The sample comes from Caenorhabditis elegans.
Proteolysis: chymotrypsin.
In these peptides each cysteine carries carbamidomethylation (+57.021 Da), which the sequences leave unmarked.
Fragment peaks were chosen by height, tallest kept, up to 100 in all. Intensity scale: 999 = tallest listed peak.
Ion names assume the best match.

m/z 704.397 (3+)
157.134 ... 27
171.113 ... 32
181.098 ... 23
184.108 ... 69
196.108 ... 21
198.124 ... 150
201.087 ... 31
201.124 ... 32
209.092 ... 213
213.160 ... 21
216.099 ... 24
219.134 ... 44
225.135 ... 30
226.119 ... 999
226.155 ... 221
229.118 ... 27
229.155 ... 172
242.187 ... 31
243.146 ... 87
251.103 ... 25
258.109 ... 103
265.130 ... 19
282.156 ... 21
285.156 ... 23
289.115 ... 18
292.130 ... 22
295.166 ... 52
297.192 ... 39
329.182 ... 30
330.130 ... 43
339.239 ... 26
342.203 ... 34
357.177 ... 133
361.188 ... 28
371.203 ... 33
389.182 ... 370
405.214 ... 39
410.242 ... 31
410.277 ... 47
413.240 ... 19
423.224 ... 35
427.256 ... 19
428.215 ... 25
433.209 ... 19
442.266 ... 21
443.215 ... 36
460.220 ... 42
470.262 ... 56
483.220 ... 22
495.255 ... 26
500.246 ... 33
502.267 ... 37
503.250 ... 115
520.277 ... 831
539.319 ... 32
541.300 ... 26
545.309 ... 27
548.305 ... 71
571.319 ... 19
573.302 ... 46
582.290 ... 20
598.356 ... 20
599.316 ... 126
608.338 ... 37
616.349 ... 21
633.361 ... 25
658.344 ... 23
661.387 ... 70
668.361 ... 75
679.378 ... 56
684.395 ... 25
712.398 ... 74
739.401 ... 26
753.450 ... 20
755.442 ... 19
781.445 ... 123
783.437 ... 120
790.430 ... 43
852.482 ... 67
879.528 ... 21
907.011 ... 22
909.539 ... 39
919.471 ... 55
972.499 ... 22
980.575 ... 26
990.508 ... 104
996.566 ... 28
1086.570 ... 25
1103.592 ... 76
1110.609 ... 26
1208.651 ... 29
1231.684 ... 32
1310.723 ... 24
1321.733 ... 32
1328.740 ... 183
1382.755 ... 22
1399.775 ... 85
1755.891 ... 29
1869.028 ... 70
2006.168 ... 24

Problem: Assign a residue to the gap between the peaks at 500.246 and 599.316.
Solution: The two peaks differ by 99.070; this matches valine (V), residue mass 99.068.

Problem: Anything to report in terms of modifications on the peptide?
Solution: No, there is none to report.

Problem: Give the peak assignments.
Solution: 219.134 -> y2+ +SL, 548.305 -> y5+ +KSN, 661.387 -> y6+ +L, 790.430 -> y7+ +E, 919.471 -> y8+ +E, 990.508 -> y9+ +A, 1103.592 -> y10+ +L, 1231.684 -> y11+ +K, 616.349 -> y11++, 1328.740 -> y12+ +P, 1399.775 -> y13+ +A, 1869.028 -> y18+, 243.146 -> b2+ +NK, 371.203 -> b4+ +GA, 500.246 -> b5+ +E, 599.316 -> b6+ +V, 712.398 -> b7+ +I, 783.437 -> b8+ +A, 1321.733 -> b13+, 201.124 -> y2-H2O+, 972.499 -> y9-H2O+, 1086.570 -> y10-NH3+, 1310.723 -> y12-H2O+, 1382.755 -> y13-NH3+, 225.135 -> b2-H2O+, 226.119 -> b2-NH3+, 282.156 -> b3-H2O+, 483.220 -> b5-NH3+, 582.290 -> b6-NH3+, 571.319 -> a6+, 755.442 -> a8+, 258.109 -> internal GAE, 289.115 -> internal SNS, 297.192 -> internal APK, 330.130 -> internal AEE, 339.239 -> internal PKL, 342.203 -> internal EVI, 357.177 -> internal GAEV, 410.277 -> internal IAPK, 413.240 -> internal AEVI, 442.266 -> internal KLAE, 443.215 -> internal LAEE, 539.319 -> internal PKLAE, 668.361 -> internal PKLAEE

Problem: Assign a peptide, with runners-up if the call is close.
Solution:
1. NKGAEVIAPKLAEELKSNSL	high, 99%